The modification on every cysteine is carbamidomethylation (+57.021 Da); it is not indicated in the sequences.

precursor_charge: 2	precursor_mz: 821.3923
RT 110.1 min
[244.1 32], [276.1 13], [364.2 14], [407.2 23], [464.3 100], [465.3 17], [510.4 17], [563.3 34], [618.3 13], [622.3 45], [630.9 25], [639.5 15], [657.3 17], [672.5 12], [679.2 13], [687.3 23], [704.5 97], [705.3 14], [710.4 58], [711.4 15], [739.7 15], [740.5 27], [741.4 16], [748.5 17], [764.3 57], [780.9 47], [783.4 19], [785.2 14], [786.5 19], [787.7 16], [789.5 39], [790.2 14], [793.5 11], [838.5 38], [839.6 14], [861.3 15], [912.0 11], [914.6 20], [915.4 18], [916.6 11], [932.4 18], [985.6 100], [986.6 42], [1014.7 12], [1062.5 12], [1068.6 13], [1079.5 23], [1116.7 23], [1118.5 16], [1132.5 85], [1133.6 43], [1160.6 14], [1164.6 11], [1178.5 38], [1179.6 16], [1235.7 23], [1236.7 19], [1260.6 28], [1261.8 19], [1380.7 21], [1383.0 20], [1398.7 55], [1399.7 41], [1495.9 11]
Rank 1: FSFQM[Oxidation]FQFVGYPK
Est. probability: 99%
Chemical formula: C81H108N16O19S; Calculated monoisotopic mass: 1640.7697 Da; Error: +0.2 ppm; Share of listed intensity explained: 62%; Backbone bonds with an ion: 10 of 12; Precursor neutral mass: 1640.770 Da; Order not fixed by the main ion series: F1-S2, P12-K13
Peaks accounted for:
y2	244.1
b3-H2O	364.2
y3	407.2
y4	464.3
y4 M+1	465.3
y5	563.3
y10++	630.9
b5	657.3
y11++	704.5
y6	710.4
y6 M+1	711.4
y7	838.5
y7 M+1	839.6
b7	932.4
y8	985.6
y8 M+1	986.6
b8-NH3	1062.5
b8	1079.5
y9	1132.5
y9 M+1	1133.6
b9-H2O	1160.6
b9	1178.5
b9 M+1	1179.6
b10	1235.7
b10 M+1	1236.7
y10	1260.6
y10 M+1	1261.8
b11-H2O	1380.7
b11	1398.7
b11 M+1	1399.7

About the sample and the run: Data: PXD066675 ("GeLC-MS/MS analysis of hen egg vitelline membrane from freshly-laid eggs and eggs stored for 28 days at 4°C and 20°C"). The analysed material came from Gallus gallus. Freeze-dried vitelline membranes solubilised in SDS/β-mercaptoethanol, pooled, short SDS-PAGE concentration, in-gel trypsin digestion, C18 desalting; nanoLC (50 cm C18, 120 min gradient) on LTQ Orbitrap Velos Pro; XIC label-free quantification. Experimental condition: strain: Lohmann Tradition laying hens; material: egg vitelline membrane; time: 28 days storage; treatment: storage at 20 °C. Digestion: trypsin. Acquisition was done on LTQ Orbitrap Velos. Low-resolution MS/MS; allow 0.5 m/z on fragment masses.